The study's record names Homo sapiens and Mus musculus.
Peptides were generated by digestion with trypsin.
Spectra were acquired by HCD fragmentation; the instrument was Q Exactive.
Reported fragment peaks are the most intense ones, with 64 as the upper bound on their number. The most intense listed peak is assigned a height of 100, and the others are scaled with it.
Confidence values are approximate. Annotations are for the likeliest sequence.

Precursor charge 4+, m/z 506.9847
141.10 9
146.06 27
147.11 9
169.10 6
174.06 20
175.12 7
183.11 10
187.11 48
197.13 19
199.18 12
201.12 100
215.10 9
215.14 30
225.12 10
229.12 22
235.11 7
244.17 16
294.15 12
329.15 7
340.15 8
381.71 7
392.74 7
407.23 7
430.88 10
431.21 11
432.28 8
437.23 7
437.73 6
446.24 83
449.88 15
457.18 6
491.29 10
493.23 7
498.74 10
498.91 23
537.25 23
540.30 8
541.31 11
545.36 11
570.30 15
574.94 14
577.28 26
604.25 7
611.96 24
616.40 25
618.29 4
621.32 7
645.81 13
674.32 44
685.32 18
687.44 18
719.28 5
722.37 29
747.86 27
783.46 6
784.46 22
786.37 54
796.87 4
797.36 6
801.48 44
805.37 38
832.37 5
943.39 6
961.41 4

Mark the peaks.
a1+ (146.06), b1+ (174.06), y1+ (175.12), y6++ (381.71), y10+++ (430.88), y10+++ iso1 (431.21), y7-H2O++ (437.23), y7++ (446.24), y11+++ (449.88), internal-DFGH (457.18), y4+ (491.29), y12+++ (498.91), y13+++ (537.25), y14+++ (574.94), y9++ (577.28), y10++ (645.81), y11++ (674.32), y12++ (747.86), y13++ (805.37)

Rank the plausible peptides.
[Acetyl]-MELDFGHFDERDKTSR
Probability correct: 99%

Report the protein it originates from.
Neuronal migration protein doublecortin (DCX, O43602, Homo sapiens), residues 1 to 16 (other genes whose proteins hold it: 1).

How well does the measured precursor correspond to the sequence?
m/z calculated: 506.9837. Resulting error: +1.9 ppm.

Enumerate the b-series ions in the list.
b1.

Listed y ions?
y1, y4, y6, y7, y9, y10, y11, y12, y13 and y14.